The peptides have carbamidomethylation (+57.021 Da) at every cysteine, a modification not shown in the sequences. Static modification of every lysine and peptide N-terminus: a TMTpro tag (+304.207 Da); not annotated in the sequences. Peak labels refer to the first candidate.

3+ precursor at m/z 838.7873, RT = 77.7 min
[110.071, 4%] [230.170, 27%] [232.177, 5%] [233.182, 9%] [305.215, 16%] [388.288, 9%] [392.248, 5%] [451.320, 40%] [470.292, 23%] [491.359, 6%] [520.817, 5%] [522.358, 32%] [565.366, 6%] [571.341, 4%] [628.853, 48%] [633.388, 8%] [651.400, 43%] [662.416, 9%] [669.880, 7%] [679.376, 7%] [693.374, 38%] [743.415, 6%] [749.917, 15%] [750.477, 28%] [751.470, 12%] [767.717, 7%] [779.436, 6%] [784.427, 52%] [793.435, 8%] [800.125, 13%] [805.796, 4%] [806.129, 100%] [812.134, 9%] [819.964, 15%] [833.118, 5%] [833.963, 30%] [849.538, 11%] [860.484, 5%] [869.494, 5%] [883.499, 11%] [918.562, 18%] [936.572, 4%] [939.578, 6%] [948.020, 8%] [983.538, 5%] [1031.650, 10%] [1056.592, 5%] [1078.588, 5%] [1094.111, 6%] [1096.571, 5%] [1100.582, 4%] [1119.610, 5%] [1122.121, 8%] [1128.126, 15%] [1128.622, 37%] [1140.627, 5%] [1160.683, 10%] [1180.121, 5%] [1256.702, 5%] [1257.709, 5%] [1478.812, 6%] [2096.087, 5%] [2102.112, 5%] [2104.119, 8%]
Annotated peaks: 451.320 y1+, 522.358 y2+, 651.400 y3+, 750.477 y4+, 849.538 y5+, 392.248 b1+, 939.578 b3+, 470.292 b3++, 520.817 b4++, 571.341 b5++, 1256.702 b6+, 628.853 b6++, 693.374 b7++, 749.917 b8++, 633.388 y3-H2O+, 918.562 y6-H3PO4+, 1031.650 y7-H3PO4+, 1160.683 y8-H3PO4+, 784.427 b9-H3PO4++, 833.963 b10-H3PO4++, 883.499 b11-H3PO4++, 948.020 b12-H3PO4++, 983.538 b13-H3PO4++, 806.129 p-H3PO4+++, 833.118 p-NH3+++, 305.215 whole tag, 1257.709 b6+ isotope
Sequence: SKDTTDELS(+79.97)VVEAK
Est. probability: 99%
Modified residues: phosphorylation on S9; Chemical formula: C87[13C]21H184N19[15N]6O39P; Monoisotopic mass: 2513.3448 Da; Mass error: -1.9 ppm; Backbone bonds with an ion: 12 of 13; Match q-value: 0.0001; Residues whose order the peaks leave open: K2-D3

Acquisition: Taxon: Mus musculus. Whole brains snap-frozen, trypsin-digested, fractionated by solid-phase extraction; phosphopeptides enriched by site-specific antibody immunoaffinity (protein A beads); LC-MS/MS on Orbitrap Fusion. Sample conditions: material: whole brain; time: postnatal day 21; extract: phosphopeptide immunoaffinity enrichment. Cleavage enzyme: trypsin. MS instrument: Orbitrap Fusion | fragmentation: HCD.